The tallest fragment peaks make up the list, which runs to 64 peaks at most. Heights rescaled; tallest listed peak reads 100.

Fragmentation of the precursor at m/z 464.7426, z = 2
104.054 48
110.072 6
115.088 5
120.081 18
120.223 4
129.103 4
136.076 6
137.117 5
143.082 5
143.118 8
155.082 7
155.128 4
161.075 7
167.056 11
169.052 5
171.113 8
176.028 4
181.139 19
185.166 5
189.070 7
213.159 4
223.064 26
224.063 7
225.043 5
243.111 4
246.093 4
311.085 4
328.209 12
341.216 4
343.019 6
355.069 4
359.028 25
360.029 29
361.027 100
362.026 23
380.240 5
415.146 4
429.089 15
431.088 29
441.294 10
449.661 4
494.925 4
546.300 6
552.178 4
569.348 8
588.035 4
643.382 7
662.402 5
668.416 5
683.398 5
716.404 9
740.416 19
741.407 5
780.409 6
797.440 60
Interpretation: MGGNQLFR[Label:13C(6)] (99%)
Mods: a heavy SILAC label on R8
Elemental formula: C33[13C]6H63N13O11S
Calculated monoisotopic mass: 927.4692 Da
Error: +1.6 ppm
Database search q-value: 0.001
Protein: N-acetylgalactosaminyltransferase 7 (GALNT7, Q86SF2)
Order taken from the database: none
Assigned peaks: 181.139 -> y1, 328.209 -> y2, 441.294 -> y3, 569.348 -> y4, 683.398 -> y5, 740.416 -> y6, 797.440 -> y7, 189.070 -> b2, 246.093 -> b3, 780.409 -> y7-NH3, 161.075 -> a2, 104.054 -> immonium M, 120.081 -> immonium F

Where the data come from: Species: Homo sapiens. Sample details: strain: MKN-74; material: cells; health: stomach cancer; fraction: fraction 7. The protease here was trypsin. The fragmentation method was HCD, and the measurements were made on Q Exactive.